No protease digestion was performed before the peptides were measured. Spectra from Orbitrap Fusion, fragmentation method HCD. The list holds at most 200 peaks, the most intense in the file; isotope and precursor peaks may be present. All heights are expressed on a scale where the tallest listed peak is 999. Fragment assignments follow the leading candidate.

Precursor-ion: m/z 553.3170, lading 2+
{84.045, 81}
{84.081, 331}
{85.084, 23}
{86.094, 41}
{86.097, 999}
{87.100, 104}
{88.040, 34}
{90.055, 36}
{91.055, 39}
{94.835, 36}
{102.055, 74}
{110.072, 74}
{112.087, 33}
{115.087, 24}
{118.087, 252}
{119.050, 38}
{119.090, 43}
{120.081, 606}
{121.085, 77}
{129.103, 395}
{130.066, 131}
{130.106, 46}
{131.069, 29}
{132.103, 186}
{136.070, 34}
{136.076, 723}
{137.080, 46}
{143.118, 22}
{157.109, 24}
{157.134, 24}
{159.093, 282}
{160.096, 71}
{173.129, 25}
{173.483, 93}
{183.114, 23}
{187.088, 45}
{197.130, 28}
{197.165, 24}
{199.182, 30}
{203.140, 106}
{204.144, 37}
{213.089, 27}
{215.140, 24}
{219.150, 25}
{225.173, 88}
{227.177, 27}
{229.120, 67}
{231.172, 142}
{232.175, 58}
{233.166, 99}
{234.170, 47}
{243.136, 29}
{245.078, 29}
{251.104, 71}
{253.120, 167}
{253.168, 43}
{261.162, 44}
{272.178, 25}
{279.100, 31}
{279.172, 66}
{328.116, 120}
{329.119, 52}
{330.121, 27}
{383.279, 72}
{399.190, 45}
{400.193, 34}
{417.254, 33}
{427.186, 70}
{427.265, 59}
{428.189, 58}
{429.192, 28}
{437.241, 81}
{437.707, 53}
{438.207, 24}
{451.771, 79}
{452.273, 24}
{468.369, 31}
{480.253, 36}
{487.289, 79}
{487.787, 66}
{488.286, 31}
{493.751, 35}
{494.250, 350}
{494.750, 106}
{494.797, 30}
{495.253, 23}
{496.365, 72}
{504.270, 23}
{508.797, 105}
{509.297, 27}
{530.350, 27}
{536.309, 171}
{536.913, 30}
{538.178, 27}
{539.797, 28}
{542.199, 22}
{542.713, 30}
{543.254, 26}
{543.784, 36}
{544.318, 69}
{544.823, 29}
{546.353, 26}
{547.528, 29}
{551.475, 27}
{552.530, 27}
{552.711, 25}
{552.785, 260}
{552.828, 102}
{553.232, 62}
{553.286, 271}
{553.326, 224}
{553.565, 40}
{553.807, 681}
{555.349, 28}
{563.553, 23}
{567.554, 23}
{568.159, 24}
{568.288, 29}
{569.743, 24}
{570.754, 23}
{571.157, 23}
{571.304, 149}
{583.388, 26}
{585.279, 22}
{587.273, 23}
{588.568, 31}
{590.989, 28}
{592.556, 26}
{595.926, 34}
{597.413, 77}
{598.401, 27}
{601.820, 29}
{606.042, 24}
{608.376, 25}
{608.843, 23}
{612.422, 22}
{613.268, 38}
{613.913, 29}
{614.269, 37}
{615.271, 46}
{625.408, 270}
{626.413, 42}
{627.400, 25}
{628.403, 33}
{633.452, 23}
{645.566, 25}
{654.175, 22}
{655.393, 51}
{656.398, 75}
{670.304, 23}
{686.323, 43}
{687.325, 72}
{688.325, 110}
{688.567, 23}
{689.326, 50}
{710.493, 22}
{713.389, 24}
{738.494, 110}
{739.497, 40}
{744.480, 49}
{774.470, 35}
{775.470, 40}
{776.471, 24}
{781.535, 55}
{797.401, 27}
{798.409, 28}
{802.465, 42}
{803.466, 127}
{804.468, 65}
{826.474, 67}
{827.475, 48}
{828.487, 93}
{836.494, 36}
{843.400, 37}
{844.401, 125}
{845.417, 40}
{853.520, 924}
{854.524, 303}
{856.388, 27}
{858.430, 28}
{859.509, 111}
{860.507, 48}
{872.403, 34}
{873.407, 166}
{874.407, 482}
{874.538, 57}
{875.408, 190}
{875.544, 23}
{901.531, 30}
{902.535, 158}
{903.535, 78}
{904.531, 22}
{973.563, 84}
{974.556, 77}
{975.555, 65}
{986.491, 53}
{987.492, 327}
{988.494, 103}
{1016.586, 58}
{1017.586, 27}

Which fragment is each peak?
90.055,y1 +A
253.120,y2 +Y
383.279,b3 +RLL
496.365,b4 +L
625.408,b5 +E
738.494,b6 +L
853.520,b7 +D
427.265,b7(2+)
1016.586,b8 +Y
508.797,b8(2+)
253.168,b2-17
608.376,b5-17
836.494,b7-17
468.369,a4
597.413,a5
544.318,precursor-18(2+)
84.045,imm. E-18
86.097,imm. L/I
88.040,imm. D
102.055,imm. E
112.087,imm. R-17
136.076,imm. Y
87.100,imm. L/I+i
137.080,imm. Y+i
509.297,b8(2+)+i
544.823,precursor-18(2+)+i
626.413,b5+i
739.497,b6+i
854.524,b7+i
1017.586,b8+i

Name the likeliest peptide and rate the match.
RLLLELDYA
Certainty: confident

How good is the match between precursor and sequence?
Using the theoretical m/z of 553.3162, one obtains an error of +1.4 ppm.

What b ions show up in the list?
b3, b4, b5, b6, b7 and b8.